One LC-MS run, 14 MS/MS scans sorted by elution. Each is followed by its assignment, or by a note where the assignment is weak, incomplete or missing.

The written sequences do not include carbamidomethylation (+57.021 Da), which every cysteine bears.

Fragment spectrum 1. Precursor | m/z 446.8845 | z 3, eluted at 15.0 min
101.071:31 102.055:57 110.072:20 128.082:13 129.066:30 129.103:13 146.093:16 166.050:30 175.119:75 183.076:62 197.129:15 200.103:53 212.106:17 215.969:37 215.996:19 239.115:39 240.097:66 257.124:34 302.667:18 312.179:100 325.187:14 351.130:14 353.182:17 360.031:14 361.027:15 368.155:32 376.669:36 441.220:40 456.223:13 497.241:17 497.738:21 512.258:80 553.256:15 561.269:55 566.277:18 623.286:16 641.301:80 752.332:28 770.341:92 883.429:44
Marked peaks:
* 175.119 = y1
* 312.179 = y2
* 441.220 = y3
* 512.258 = y4
* 641.301 = y5
* 770.341 = y6
* 883.429 = y7
* 200.103 = b2
* 456.223 = b4
* 212.106 = y3-H2O^2
* 623.286 = y5-H2O
* 752.332 = y6-H2O
* 376.669 = y6-H2O^2
* 497.241 = y8-H2O^2
* 497.738 = y8-NH3^2
* 561.269 = y9-H2O^2
* 183.076 = b2-NH3
* 257.124 = internal QQ
* 101.071 = Q immonium
* 102.055 = E immonium
* 110.072 = H immonium
Match: AQQQIEEAEHR
Conf.: 0.99
Lower-ranked matches: n/a
Formula: C54H87N19O21 | Monoisotopic mass: 1337.6324 Da | Bonds covered: 8 of 10 | Observed mass: 1337.632 Da

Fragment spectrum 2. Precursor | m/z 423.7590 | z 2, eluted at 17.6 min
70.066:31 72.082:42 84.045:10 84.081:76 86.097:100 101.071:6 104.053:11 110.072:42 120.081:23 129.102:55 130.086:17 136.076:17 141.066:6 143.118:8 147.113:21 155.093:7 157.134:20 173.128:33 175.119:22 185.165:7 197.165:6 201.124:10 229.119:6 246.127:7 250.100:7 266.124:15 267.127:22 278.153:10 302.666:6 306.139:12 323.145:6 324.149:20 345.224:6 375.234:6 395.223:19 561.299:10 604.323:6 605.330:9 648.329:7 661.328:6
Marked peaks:
* 147.113 = y1
* 278.153 = y2
* 605.330 = y5
* 129.102 = y1-H2O
* 130.086 = y1-NH3
* 72.082 = V immonium
* 84.045 = E-H2O immonium
* 84.081 = K-NH3 immonium
* 86.097 = L/I immonium
* 104.053 = M immonium
Match: KLVEVMK
Conf.: 0.98
Lower-ranked matches: n/a
Formula: C38H71N9O10S | Monoisotopic mass: 845.5045 Da | Bonds covered: 3 of 6 | Observed mass: 845.503 Da

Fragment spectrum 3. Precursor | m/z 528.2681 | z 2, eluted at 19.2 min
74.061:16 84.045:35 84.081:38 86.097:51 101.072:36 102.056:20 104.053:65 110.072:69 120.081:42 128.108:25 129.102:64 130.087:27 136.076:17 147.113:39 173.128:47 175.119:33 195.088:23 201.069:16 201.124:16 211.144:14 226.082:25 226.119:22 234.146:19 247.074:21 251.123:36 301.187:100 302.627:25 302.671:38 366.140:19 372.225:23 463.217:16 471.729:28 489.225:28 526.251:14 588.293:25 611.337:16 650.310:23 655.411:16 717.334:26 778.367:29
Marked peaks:
* 147.113 = y1
* 234.146 = y2
* 611.337 = y5
* 201.124 = b2
* 129.102 = y1-H2O
* 130.087 = y1-NH3
* 173.128 = a2
* 74.061 = T immonium
* 84.045 = E-H2O immonium
* 84.081 = K-NH3 immonium
* 86.097 = L/I immonium
* 102.056 = E immonium
* 136.076 = Y immonium
Match: VTEDLTYSK
Conf.: 0.85
Lower-ranked matches: n/a
Formula: C46H74N10O18 | Monoisotopic mass: 1054.5183 Da | Bonds covered: 4 of 8 | Observed mass: 1054.522 Da

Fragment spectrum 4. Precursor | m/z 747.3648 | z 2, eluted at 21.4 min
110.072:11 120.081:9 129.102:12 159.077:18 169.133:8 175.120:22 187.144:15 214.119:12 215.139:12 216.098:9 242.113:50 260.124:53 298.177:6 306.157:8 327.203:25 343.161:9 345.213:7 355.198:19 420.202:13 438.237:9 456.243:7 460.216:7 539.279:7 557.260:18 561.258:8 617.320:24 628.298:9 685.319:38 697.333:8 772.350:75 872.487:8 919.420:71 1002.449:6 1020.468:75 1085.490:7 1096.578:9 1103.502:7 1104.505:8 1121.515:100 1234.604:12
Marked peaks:
* 175.120 = y1
* 306.157 = y2
* 420.202 = y3
* 557.260 = y4
* 628.298 = y5
* 685.319 = y6
* 772.350 = y7
* 919.420 = y8
* 460.216 = y8^2
* 1020.468 = y9
* 1121.515 = y10
* 561.258 = y10^2
* 1234.604 = y11
* 159.077 = b2
* 260.124 = b3
* 1002.449 = y9-H2O
* 1103.502 = y10-H2O
* 242.113 = b3-H2O
* 355.198 = b4-H2O
* 456.243 = b5-H2O
* 187.144 = internal TI-CO
* 215.139 = internal TI
* 216.098 = internal SGA
* 110.072 = H immonium
* 120.081 = F immonium
* 1104.505 = y10-H2O+i
Match: TGTITTFSGAHNMR
Conf.: 0.99
Lower-ranked matches: n/a
Formula: C62H100N20O21S | Monoisotopic mass: 1492.7093 Da | Bonds covered: 12 of 13 | Observed mass: 1492.715 Da

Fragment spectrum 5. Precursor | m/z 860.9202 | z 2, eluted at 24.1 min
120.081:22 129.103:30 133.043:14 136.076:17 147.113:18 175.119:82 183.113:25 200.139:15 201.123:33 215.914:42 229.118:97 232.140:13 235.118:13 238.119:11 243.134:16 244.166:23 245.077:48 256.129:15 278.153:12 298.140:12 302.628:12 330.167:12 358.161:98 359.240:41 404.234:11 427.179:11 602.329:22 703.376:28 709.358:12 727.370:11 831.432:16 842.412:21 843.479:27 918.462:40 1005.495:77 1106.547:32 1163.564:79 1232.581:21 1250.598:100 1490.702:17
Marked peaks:
* 175.119 = y1
* 359.240 = y3
* 602.329 = y5
* 703.376 = y6
* 831.432 = y7
* 918.462 = y8
* 1005.495 = y9
* 1106.547 = y10
* 1163.564 = y11
* 1250.598 = y12
* 229.118 = b2
* 358.161 = b3
* 1232.581 = y12-H2O
* 201.123 = a2
* 330.167 = a3
* 243.134 = internal EL
* 245.077 = internal DE
Match: LDELSGTSSQTQDAIR
Conf.: 0.99
Lower-ranked matches: n/a
Formula: C69H117N21O30 | Monoisotopic mass: 1719.8275 Da | Bonds covered: 12 of 15 | Observed mass: 1719.826 Da

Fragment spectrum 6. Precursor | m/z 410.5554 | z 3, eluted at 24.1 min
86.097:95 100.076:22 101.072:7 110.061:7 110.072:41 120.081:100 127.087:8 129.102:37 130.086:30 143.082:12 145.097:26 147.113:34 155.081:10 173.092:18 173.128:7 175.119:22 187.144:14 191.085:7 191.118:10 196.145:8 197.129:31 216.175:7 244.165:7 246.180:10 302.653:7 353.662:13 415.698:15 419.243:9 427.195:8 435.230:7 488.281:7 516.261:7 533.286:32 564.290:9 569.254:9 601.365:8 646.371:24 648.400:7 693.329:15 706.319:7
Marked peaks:
* 147.113 = y1
* 246.180 = y2
* 129.102 = y1-H2O
* 130.086 = y1-NH3
* 435.230 = y7-H2O^2
* 569.254 = b5-H2O
* 706.319 = b6-H2O
* 353.662 = b6-H2O^2
* 427.195 = b7-H2O^2
* 101.072 = a1
* 86.097 = L/I immonium
* 110.072 = H immonium
* 120.081 = F immonium
Match: QLTEDHFIVK
Conf.: 0.60
Lower-ranked matches: n/a
Observed mass: 1228.644 Da

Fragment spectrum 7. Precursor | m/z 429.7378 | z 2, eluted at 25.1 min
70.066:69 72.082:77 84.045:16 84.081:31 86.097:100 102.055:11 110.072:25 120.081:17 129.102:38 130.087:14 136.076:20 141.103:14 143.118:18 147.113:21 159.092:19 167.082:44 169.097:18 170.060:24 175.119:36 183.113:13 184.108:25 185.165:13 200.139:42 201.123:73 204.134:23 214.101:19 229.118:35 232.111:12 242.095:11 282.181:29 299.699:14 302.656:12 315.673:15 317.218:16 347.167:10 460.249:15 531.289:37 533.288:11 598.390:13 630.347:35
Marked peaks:
* 175.119 = y1
* 347.167 = y3
* 460.249 = y4
* 531.289 = y5
* 229.118 = b2
* 201.123 = a2
* 72.082 = V immonium
* 86.097 = L/I immonium
Match: DLVALGDR
Conf.: 0.99
Lower-ranked matches: n/a
Formula: C36H63N11O13 | Monoisotopic mass: 857.4607 Da | Bonds covered: 5 of 7 | Observed mass: 857.461 Da

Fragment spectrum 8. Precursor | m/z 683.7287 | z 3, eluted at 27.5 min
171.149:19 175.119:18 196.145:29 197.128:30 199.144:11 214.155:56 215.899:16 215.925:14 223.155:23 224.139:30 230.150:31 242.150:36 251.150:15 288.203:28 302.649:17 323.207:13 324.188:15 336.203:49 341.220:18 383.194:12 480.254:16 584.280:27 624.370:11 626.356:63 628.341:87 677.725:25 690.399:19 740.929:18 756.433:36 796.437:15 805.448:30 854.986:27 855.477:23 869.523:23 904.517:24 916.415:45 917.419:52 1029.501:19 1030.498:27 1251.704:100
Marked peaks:
* 175.119 = y1
* 288.203 = y2
* 628.341 = y5
* 756.433 = y6
* 869.523 = y7
* 1251.704 = y11
* 626.356 = y11^2
* 690.399 = y12^2
* 740.929 = y13^2
* 805.448 = y14^2
* 854.986 = y15^2
* 904.517 = y16^2
* 242.150 = b2
* 341.220 = b3
* 796.437 = y14-H2O^2
* 224.139 = b2-H2O
* 323.207 = b3-H2O
* 324.188 = b3-NH3
* 214.155 = a2
* 677.725 = p-H2O^3
* 230.150 = internal TK
* 383.194 = internal PGEV
* 624.370 = internal PGEVIK
Match: QLVVETKPGEVIKPNELR
Conf.: 0.99
Lower-ranked matches: n/a
Formula: C91H157N25O28 | Monoisotopic mass: 2048.1630 Da | Bonds covered: 11 of 17 | Observed mass: 2048.164 Da
Probable co-eluting peptide: VVHIGYTDFASR, 2+, precursor 682.85. Ions: b2 199.144, b3 336.203, y4 480.254, y8 916.415, y9 1029.501

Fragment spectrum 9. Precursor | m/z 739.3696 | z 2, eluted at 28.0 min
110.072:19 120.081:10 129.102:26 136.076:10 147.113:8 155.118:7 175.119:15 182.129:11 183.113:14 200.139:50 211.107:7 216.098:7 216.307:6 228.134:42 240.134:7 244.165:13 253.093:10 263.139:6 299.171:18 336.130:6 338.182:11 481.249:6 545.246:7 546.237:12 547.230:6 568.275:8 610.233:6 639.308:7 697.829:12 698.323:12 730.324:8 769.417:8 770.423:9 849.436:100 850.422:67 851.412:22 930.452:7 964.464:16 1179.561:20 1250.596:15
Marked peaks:
* 175.119 = y1
* 338.182 = y2
* 568.275 = y4
* 639.308 = y5
* 849.436 = y7
* 964.464 = y8
* 1179.561 = y10
* 1250.596 = y11
* 228.134 = b2
* 299.171 = b3
* 211.107 = b2-NH3
* 200.139 = a2
* 216.098 = internal SQ
* 136.076 = Y immonium
Match: NLASQDPLATEYR
Conf.: 0.99
Lower-ranked matches: n/a
Formula: C63H100N18O23 | Monoisotopic mass: 1476.7209 Da | Bonds covered: 8 of 12 | Observed mass: 1476.725 Da

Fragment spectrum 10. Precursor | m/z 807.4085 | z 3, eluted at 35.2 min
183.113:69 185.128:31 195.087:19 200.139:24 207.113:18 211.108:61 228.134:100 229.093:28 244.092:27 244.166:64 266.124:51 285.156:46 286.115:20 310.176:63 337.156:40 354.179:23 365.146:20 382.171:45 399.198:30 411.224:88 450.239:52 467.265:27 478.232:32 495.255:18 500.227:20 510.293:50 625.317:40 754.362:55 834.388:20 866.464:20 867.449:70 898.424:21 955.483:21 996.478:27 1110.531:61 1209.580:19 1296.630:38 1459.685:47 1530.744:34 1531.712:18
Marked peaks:
* 310.176 = y2
* 411.224 = y3
* 510.293 = y4
* 625.317 = y5
* 754.362 = y6
* 867.449 = y7
* 996.478 = y8
* 1110.531 = y9
* 1209.580 = y10
* 1296.630 = y11
* 1459.685 = y12
* 1530.744 = y13
* 834.388 = y14^2
* 898.424 = y16^2
* 228.134 = b2
* 399.198 = b4
* 211.108 = b2-NH3
* 382.171 = b4-NH3
* 495.255 = b5-NH3
* 200.139 = a2
* 185.128 = internal IA
* 195.087 = internal GH
* 229.093 = internal NN
* 244.092 = internal NE
* 266.124 = internal AGH
* 285.156 = internal NGL
* 286.115 = internal NNG
Match: LNNGLIAGHAYSVNELEDVTYK
Conf.: 0.99
Lower-ranked matches: n/a
Formula: C107H166N28O36 | Monoisotopic mass: 2419.2020 Da | Bonds covered: 16 of 21 | Observed mass: 2419.204 Da

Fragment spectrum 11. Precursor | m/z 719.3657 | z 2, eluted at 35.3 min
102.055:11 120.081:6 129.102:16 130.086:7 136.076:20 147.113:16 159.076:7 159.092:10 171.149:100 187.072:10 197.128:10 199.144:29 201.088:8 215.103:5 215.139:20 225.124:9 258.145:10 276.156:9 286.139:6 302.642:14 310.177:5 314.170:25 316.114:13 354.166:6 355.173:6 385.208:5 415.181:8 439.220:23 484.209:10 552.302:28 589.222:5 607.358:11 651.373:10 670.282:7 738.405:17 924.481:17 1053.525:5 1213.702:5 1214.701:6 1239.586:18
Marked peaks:
* 147.113 = y1
* 276.156 = y2
* 439.220 = y3
* 552.302 = y4
* 651.373 = y5
* 738.405 = y6
* 924.481 = y7
* 1053.525 = y8
* 1239.586 = y10
* 199.144 = b2
* 314.170 = b3
* 385.208 = b4
* 129.102 = y1-H2O
* 130.086 = y1-NH3
* 258.145 = y2-H2O
* 171.149 = a2
* 159.076 = internal DA-CO
* 187.072 = internal DA
* 201.088 = internal AE
* 215.103 = internal VD
* 286.139 = internal VDA
* 316.114 = internal DAE
* 415.181 = internal VDAE
* 102.055 = E immonium
* 136.076 = Y immonium
* 159.092 = W immonium
Match: VVDAEWSVLYEK
Conf.: 0.99
Lower-ranked matches: n/a
Formula: C67H100N14O21 | Monoisotopic mass: 1436.7187 Da | Bonds covered: 10 of 11 | Observed mass: 1436.717 Da

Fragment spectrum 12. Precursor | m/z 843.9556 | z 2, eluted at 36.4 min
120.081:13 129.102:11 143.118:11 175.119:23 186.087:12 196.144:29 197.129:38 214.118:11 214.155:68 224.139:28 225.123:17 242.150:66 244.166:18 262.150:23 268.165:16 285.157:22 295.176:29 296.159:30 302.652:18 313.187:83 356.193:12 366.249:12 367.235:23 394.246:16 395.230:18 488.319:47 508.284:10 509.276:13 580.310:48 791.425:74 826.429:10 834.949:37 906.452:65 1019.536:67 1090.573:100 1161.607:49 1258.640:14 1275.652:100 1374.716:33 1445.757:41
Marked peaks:
* 175.119 = y1
* 262.150 = y2
* 488.319 = y4
* 791.425 = y7
* 906.452 = y8
* 1019.536 = y9
* 1090.573 = y10
* 1161.607 = y11
* 1275.652 = y12
* 1374.716 = y13
* 1445.757 = y14
* 242.150 = b2
* 313.187 = b3
* 224.139 = b2-H2O
* 225.123 = b2-NH3
* 295.176 = b3-H2O
* 296.159 = b3-NH3
* 394.246 = b4-H2O
* 395.230 = b4-NH3
* 508.284 = b5-H2O
* 509.276 = b5-NH3
* 580.310 = b6-NH3
* 214.155 = a2
* 834.949 = p-H2O^2
* 186.087 = internal NA
* 214.118 = internal VN
* 285.157 = internal AVN
* 356.193 = internal AVNA
Match: QLAVNAALDSTDLISR
Conf.: 0.99
Lower-ranked matches: n/a
Formula: C71H123N21O26 | Monoisotopic mass: 1685.8948 Da | Bonds covered: 11 of 15 | Observed mass: 1685.897 Da

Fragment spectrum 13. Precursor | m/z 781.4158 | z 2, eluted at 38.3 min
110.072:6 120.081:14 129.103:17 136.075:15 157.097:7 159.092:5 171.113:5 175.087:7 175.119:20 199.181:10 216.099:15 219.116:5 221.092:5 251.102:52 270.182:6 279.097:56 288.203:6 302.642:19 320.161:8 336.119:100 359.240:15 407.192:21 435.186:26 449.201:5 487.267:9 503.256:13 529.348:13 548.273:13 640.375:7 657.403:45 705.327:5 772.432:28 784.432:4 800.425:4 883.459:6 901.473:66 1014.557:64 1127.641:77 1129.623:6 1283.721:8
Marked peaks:
* 175.119 = y1
* 288.203 = y2
* 359.240 = y3
* 529.348 = y5
* 657.403 = y6
* 772.432 = y7
* 901.473 = y8
* 1014.557 = y9
* 1127.641 = y10
* 1283.721 = y12
* 279.097 = b2
* 336.119 = b3
* 435.186 = b4
* 548.273 = b5
* 640.375 = y6-NH3
* 883.459 = y8-H2O
* 251.102 = a2
* 407.192 = a4
* 129.103 = internal GV-CO
* 157.097 = internal GV
* 171.113 = internal GI
* 221.092 = internal YG
* 270.182 = internal GVL
* 320.161 = internal YGV
* 136.075 = Y immonium
Match: DYGVLIEDQGIALR
Conf.: 0.99
Lower-ranked matches: n/a
Formula: C69H112N18O23 | Monoisotopic mass: 1560.8148 Da | Bonds covered: 11 of 13 | Observed mass: 1560.817 Da

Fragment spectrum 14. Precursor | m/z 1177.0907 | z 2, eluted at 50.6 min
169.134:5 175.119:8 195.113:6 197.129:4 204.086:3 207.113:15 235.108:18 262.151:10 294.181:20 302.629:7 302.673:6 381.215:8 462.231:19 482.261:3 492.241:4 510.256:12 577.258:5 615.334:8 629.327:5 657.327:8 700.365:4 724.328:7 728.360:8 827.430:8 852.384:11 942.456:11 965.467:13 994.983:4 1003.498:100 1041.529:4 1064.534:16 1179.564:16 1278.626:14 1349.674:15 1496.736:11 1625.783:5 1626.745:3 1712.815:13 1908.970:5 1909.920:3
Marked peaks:
* 175.119 = y1
* 262.151 = y2
* 462.231 = y4
* 577.258 = y5
* 724.328 = y6
* 852.384 = y7
* 965.467 = y8
* 1064.534 = y9
* 1179.564 = y10
* 1278.626 = y11
* 1349.674 = y12
* 1496.736 = y13
* 1625.783 = y14
* 1712.815 = y15
* 1003.498 = y18^2
* 235.108 = b2
* 994.983 = y18-NH3^2
* 207.113 = a2
* 169.134 = internal PV-CO
* 195.113 = internal PP
* 197.129 = internal PV
* 294.181 = internal PPV
* 381.215 = internal PPVS
* 510.256 = internal PPVSE
* 657.327 = internal PPVSEF
Match: SFIPPVSEFAVDVIQFDAESR
Conf.: 0.99
Lower-ranked matches: n/a
Formula: C108H161N25O34 | Monoisotopic mass: 2352.1638 Da | Bonds covered: 16 of 20 | Observed mass: 2352.167 Da

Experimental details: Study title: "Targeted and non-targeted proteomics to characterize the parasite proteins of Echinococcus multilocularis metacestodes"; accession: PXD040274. Sample: Echinococcus multilocularis. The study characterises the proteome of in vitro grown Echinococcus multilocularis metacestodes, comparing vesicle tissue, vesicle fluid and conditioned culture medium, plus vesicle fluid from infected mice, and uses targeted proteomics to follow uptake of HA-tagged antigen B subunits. Conditions of this sample: material: metacestode vesicle tissue; method: nanoLC C18, Q Exactive, data-dependent label-free. Protein cleavage by trypsin. Fragment ions were generated by HCD.